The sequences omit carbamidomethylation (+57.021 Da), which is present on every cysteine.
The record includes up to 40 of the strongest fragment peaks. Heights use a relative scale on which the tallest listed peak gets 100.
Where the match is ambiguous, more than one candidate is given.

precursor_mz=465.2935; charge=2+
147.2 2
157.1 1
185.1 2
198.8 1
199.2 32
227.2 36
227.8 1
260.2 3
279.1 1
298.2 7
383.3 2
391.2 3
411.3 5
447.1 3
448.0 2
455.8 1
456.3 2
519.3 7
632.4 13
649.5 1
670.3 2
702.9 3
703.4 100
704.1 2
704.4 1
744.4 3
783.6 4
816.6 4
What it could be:
  LLAIQMLK (prob. 99%)
PTMs: none
Chemical formula: C43H80N10O10S
Theoretical neutral mass: 928.5780 Da
Mass error: -5.9 ppm
Explained intensity: 89%
Backbone bonds with an ion: 7 of 7
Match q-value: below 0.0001
Protein: Letm1 RBD domain-containing protein (AB1Y20_000829, A0AB34KA93)
Residues: 160-167
Species: Prymnesium parvum
Fragment annotation: y(1) = 147.2, a(2) = 199.2, b(2) = 227.2, y(2) = 260.2, b(3) = 298.2, y(3) = 391.2, b(4) = 411.3, precursor-H2O²⁺ = 456.3, y(4) = 519.3, y(5) = 632.4, y(6) = 703.4, b(7) = 783.6, y(7) = 816.6

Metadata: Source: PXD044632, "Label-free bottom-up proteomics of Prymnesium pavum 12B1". Sample organism: Prymnesium parvum. The sample: strain: 12B1; material: lyophilized cell pellet; extract: tryptic peptides (urea/SDS lysate). Peptides were generated by digestion with trypsin. Tandem mass spectra were obtained on Orbitrap Fusion by means of CID fragmentation. The fragment scans are low resolution (about ±0.5 m/z).